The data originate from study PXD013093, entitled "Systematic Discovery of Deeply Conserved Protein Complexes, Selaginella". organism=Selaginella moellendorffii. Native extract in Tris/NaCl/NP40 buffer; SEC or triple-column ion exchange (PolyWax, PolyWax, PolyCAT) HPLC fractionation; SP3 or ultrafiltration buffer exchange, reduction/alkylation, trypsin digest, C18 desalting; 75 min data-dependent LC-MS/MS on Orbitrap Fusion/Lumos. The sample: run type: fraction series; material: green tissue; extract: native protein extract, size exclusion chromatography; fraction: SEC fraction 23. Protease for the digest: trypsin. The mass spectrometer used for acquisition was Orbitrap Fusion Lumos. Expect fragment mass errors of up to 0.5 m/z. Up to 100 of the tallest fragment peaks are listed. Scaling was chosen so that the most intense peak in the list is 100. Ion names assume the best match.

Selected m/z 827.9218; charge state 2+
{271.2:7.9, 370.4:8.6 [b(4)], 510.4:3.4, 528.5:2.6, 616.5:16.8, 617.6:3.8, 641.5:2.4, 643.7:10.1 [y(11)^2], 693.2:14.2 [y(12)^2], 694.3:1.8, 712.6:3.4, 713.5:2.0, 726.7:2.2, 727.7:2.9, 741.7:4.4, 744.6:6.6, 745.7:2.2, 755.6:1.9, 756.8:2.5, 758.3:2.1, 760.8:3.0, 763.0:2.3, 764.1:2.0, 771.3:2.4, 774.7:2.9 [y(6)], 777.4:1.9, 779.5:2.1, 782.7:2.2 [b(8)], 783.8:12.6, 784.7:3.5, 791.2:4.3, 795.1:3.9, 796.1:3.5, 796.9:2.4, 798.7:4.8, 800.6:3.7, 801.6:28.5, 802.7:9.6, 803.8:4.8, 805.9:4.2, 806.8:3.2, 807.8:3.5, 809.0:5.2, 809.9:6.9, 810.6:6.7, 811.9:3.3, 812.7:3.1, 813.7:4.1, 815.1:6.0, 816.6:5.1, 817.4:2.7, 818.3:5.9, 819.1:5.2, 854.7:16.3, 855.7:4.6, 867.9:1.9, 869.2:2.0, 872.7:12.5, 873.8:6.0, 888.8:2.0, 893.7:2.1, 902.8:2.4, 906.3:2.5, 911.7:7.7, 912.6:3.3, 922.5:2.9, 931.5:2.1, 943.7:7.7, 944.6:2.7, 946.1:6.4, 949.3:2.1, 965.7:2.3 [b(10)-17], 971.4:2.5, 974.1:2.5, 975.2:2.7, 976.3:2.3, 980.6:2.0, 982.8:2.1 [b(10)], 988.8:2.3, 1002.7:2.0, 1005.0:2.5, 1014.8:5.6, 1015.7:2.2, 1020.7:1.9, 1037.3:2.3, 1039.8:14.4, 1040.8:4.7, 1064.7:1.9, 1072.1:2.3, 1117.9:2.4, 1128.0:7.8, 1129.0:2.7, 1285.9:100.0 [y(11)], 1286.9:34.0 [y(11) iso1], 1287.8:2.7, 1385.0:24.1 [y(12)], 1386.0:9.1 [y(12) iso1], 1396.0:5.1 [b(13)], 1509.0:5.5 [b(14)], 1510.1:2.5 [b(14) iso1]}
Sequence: NGVVPADEVTYSYLK (99%)
Modifications: none; Formula: C75H115N17O25; Monoisotopic mass: 1653.8250 Da; Precursor mass error: +2.4 ppm; Explained intensity: 37%; Bonds covered: 7 of 14; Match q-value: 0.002